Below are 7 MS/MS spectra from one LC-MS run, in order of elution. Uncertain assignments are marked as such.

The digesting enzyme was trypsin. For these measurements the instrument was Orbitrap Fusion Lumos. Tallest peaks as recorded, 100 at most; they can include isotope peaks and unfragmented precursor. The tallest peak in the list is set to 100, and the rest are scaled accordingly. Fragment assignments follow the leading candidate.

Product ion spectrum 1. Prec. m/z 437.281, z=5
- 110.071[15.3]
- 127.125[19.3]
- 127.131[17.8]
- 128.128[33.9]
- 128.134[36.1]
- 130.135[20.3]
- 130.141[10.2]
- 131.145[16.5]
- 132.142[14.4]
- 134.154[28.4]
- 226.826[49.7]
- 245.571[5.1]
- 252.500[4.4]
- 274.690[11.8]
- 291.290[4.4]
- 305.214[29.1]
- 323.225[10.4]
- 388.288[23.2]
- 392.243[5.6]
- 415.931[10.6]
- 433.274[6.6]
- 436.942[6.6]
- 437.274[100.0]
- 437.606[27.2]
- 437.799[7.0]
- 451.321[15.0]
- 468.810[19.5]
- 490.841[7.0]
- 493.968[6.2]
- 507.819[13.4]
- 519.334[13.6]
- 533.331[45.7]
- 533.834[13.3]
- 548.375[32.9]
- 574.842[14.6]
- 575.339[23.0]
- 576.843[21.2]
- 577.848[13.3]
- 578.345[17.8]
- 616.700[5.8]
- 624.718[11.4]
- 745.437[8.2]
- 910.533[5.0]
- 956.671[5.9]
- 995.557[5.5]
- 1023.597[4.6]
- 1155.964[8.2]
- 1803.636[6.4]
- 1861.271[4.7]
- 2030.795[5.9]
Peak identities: y1 (451.32), y2 (548.38), y2^2 (274.69), y3^2 (490.84), b1 (433.27), b3^2 (468.81), b4^2 (533.33), imm(H) (110.07), whole tag (305.21), reporter (127.13), reporter (127.13), reporter (128.13), reporter (128.13), reporter (130.14), reporter (130.14), reporter (131.15), reporter (132.14), reporter (134.15), b4^2 iso1 (533.83)
Peptide candidates:
1) [TMTpro]-QAK[TMTpro]EHK[TMTpro]PK[TMTpro] [very likely]
Formula: C74[13C]28H172N18[15N]8O24
Theoretical neutral mass: 2181.3740 Da
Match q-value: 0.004

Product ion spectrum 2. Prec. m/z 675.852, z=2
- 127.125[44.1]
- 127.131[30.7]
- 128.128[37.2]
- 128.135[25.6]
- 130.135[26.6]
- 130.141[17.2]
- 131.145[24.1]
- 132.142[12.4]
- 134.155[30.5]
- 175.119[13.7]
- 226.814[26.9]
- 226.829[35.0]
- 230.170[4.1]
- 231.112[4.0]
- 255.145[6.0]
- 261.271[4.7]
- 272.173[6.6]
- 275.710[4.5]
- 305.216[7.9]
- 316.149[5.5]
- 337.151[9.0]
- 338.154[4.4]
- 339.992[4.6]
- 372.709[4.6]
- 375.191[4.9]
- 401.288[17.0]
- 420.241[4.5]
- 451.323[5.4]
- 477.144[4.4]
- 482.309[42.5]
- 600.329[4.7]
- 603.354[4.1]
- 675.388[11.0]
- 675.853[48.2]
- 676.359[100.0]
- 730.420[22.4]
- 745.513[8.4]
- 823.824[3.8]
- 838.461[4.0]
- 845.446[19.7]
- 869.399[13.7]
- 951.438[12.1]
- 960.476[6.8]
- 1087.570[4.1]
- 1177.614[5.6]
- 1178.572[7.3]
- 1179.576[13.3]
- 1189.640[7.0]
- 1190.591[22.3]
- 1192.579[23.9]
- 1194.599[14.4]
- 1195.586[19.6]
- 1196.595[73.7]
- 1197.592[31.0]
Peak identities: y1 (175.12), y2 (272.17), y4 (482.31), b1 (420.24), b5 (869.40), y2-17 (255.15), parent^2 (675.85), whole tag (305.22), reporter (127.13), reporter (127.13), reporter (128.13), reporter (128.14), reporter (130.14), reporter (130.14), reporter (131.15), reporter (132.14), reporter (134.16)
Peptide candidates:
1) [TMTpro]-DYGNDPLPR [likely]

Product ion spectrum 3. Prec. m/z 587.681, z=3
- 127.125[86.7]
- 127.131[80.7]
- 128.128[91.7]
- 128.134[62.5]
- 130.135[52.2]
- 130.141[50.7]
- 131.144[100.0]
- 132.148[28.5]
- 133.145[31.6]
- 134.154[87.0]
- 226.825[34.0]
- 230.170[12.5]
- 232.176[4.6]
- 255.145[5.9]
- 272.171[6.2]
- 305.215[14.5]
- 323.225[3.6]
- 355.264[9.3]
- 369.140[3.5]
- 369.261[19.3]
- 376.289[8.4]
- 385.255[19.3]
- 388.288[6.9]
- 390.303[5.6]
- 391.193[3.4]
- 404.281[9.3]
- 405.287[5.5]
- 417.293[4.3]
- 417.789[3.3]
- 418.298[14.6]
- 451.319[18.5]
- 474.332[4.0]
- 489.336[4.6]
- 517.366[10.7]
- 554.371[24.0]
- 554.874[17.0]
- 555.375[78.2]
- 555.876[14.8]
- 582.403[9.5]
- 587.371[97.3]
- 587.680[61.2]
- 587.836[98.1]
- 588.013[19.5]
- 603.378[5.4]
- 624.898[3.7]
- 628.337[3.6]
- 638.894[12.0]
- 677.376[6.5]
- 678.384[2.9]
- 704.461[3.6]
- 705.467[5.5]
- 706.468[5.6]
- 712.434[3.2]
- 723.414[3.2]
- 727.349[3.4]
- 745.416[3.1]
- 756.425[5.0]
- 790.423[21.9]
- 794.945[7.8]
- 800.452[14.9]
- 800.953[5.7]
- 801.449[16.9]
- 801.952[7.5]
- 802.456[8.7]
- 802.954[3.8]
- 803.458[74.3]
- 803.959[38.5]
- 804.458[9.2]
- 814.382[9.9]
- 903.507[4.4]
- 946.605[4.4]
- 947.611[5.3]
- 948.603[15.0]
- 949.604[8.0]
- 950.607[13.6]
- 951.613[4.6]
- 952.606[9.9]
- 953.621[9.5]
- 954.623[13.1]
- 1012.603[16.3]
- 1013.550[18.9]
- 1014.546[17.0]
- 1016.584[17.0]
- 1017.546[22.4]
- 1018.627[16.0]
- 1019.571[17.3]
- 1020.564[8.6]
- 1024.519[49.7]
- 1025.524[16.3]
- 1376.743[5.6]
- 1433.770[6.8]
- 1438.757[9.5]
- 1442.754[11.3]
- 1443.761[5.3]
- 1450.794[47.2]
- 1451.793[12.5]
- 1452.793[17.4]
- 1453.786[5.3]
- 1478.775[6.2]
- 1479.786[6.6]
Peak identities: y6 (727.35), y7 (814.38), y9 (1024.52), b1^2 (369.26), b2^2 (417.79), b3^2 (474.33), b6^2 (603.38), b7^2 (638.89), b8^2 (712.43), parent^3 (587.68), whole tag (305.22), reporter (127.13), reporter (127.13), reporter (128.13), reporter (128.13), reporter (130.14), reporter (130.14), reporter (131.14), reporter (132.15), reporter (133.15), reporter (134.15), parent^3 iso1 (588.01), y9 iso1 (1025.52)
Peptide candidates:
1) [TMTpro]-K[TMTpro]PISNGAFYR [very likely]
Formula: C69[13C]14H131N17[15N]4O20
Theoretical neutral mass: 1760.0230 Da
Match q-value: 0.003

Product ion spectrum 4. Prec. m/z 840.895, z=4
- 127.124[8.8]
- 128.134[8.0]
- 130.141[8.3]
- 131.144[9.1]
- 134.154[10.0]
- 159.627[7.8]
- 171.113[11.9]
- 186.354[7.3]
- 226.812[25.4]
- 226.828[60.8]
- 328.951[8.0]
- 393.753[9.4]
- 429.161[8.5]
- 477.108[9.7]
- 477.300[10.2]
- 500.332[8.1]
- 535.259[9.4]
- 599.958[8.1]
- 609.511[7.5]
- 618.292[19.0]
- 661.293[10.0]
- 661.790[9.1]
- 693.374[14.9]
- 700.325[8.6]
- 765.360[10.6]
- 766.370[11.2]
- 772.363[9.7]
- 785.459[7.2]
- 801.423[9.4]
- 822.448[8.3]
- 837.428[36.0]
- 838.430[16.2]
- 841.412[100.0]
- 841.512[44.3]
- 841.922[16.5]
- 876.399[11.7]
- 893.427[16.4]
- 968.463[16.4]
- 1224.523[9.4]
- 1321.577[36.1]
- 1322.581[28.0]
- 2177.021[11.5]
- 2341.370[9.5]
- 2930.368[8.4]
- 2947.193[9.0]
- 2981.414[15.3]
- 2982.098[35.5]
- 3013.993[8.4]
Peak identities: y6 (618.29), y7 (765.36), y8 (893.43), y11 (1224.52), y12 (1321.58), y12^2 (661.29), b2 (477.30), b4 (693.37), b6 (837.43), b7 (968.46), y8-17 (876.40), int(PTDD) (429.16), reporter (127.12), reporter (128.13), reporter (130.14), reporter (131.14), reporter (134.15), y12^2 iso1 (661.79), b6 iso1 (838.43), y12 iso1 (1322.58)
Peptide candidates:
1) [TMTpro]-ATTDSGMTTNNPTLQTTPTDDQFTNNGGR [very likely]
Formula: C130[13C]7H219N39[15N]2O55S
Theoretical neutral mass: 3359.5496 Da
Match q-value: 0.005

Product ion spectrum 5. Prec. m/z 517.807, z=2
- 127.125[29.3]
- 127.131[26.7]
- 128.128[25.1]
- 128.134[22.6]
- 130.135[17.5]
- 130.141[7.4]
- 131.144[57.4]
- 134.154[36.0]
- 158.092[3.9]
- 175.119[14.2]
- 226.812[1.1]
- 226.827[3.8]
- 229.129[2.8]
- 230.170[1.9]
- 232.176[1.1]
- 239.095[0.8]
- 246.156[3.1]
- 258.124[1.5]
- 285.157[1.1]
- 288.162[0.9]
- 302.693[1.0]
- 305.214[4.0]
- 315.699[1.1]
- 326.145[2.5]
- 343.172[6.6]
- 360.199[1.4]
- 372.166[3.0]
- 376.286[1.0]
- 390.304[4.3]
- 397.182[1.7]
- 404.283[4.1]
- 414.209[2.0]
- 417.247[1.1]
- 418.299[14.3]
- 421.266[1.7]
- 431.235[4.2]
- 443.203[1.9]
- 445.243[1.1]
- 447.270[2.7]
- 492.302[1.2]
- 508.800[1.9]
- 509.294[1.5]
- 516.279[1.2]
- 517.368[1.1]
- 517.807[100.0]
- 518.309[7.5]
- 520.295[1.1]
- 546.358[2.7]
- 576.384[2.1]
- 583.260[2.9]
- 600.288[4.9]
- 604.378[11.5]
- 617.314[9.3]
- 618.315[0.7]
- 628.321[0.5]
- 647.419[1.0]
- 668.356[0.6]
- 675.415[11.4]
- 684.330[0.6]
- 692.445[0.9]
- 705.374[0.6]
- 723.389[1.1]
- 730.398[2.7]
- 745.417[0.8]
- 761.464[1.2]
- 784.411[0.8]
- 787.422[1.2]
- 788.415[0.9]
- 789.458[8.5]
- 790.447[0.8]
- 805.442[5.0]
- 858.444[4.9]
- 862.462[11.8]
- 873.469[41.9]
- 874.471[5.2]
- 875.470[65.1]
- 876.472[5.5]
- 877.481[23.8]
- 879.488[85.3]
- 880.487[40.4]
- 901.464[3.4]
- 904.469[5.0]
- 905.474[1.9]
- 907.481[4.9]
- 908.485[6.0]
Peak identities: no assignments
Peptide candidates: unassigned

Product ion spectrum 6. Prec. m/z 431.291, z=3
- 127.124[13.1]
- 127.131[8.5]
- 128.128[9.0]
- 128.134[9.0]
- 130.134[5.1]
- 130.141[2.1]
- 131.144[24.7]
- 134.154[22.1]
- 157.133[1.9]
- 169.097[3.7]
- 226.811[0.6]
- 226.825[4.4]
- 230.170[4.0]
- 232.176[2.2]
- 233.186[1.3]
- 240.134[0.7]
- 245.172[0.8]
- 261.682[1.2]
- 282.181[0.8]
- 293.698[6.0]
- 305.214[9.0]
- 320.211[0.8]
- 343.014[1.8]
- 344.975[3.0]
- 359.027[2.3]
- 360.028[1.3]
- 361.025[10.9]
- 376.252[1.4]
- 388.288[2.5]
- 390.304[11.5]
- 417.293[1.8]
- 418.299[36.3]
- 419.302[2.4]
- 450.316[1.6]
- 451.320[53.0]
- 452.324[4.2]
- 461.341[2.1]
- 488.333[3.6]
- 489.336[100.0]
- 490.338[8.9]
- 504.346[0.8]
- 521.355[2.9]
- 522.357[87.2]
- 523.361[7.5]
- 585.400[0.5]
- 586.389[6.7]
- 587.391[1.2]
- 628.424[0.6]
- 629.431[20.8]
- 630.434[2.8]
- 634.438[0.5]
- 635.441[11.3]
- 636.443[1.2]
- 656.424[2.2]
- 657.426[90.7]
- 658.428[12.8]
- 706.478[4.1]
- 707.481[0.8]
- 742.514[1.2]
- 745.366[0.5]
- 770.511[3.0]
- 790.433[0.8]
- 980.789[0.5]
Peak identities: y1 (451.32), y2 (522.36), y2^2 (261.68), y3 (635.44), y4 (706.48), b1 (418.30), b2 (489.34), b3 (586.39), b4 (657.43), b5 (770.51), y2-18 (504.35), a1 (390.30), a2 (461.34), a4 (629.43), a5 (742.51), int(AP) (169.10), int(APA) (240.13), int(PAI) (282.18), whole tag (305.21), reporter (127.12), reporter (127.13), reporter (128.13), reporter (128.13), reporter (130.13), reporter (130.14), reporter (131.14), reporter (134.15), b1 iso1 (419.30), y1 iso1 (452.32), b2 iso1 (490.34), y2 iso1 (523.36), b3 iso1 (587.39), a4 iso1 (630.43), y3 iso1 (636.44), b4 iso1 (658.43), y4 iso1 (707.48)
Peptide candidates:
1) [TMTpro]-IAPAIAK[TMTpro] [very likely]
Formula: C48[13C]14H108N10[15N]4O14
Theoretical neutral mass: 1290.8521 Da
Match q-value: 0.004

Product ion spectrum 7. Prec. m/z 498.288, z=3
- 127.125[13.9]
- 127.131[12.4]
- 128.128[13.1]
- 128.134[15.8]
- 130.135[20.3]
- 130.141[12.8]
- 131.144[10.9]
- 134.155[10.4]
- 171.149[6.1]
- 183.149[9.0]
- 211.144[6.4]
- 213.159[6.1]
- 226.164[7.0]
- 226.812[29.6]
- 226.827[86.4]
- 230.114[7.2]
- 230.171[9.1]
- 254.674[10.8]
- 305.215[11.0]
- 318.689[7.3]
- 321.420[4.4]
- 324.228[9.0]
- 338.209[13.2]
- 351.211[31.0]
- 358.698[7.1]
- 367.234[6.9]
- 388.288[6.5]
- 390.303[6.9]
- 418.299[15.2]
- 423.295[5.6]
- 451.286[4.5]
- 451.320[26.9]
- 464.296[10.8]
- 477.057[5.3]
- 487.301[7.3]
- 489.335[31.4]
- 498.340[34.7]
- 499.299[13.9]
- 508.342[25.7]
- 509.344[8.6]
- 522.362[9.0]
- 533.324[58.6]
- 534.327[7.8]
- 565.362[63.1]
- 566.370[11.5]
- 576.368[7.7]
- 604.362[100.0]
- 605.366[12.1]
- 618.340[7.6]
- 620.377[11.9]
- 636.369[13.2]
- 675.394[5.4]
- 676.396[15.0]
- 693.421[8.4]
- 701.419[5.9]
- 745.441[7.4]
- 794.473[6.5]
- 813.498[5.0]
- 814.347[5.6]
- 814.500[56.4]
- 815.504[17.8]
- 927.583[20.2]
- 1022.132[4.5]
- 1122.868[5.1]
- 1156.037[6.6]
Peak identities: y1 (451.32), y1^2 (226.16), y2 (508.34), y2^2 (254.67), y3 (565.36), y5 (693.42), y10^2 (675.39), y5-17 (676.40), whole tag (305.22), reporter (127.13), reporter (127.13), reporter (128.13), reporter (128.13), reporter (130.14), reporter (130.14), reporter (131.14), reporter (134.16), y2 iso1 (509.34), y3 iso1 (566.37)
Peptide candidates:
1) [Acetyl]-TPWLLFGAGGK[TMTpro] [toss-up]